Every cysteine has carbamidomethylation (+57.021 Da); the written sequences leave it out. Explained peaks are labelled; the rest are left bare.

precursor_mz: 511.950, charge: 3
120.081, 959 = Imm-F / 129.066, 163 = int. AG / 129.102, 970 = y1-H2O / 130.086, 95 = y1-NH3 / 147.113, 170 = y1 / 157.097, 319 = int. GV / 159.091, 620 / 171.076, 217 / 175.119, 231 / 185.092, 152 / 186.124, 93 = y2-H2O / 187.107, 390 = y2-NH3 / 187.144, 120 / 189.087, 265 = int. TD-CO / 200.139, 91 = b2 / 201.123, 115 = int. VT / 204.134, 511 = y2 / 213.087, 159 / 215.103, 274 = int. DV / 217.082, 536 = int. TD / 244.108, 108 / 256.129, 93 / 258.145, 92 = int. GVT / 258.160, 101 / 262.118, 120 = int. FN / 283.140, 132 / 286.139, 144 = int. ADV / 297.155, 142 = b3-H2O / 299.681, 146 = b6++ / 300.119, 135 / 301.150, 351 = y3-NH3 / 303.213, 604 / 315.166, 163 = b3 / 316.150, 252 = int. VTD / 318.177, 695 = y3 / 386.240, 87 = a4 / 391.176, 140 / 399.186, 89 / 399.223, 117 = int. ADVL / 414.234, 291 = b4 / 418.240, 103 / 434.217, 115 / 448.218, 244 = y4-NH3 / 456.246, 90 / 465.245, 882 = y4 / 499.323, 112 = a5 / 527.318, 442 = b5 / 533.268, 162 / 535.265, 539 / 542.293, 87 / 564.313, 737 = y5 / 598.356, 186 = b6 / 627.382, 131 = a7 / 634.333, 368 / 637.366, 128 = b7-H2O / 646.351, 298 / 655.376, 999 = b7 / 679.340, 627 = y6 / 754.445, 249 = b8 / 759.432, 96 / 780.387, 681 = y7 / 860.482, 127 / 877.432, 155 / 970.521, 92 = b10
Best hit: KADVLAGVTDVFNGK (firm)
Mods: none | Molecular formula: C68H112N18O22 | Theoretical neutral mass: 1532.8199 Da | Explained intensity: 72% | Bonds covered: 13 of 14 | Source protein: Peptidyl-prolyl cis-trans isomerase (fkpA, B6EPR0) | Position in protein: 84-98 | Species: Aliivibrio salmonicida | Measured neutral mass: 1532.828 Da | Stretches of unproven order: K1-A2
Likely interfering peptide: SPDVFQTLIDDKR/3 at m/z 511.94, with y1 175.119, b2 185.092, b3 300.119, y2 303.213, b4 399.186, y3 418.240, y4 533.268, y5 646.351, y6 759.432, y7 860.482

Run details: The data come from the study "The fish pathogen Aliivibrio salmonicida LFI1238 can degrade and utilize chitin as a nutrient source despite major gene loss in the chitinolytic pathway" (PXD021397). Species: Aliivibrio salmonicida LFI1238. Experimental condition: strain: LFI1238; medium: minimal medium with 1% beta-chitin as sole carbon source; time: mid-exponential phase. The proteins were cleaved with trypsin. Acquisition details: instrument Q Exactive, fragmentation HCD.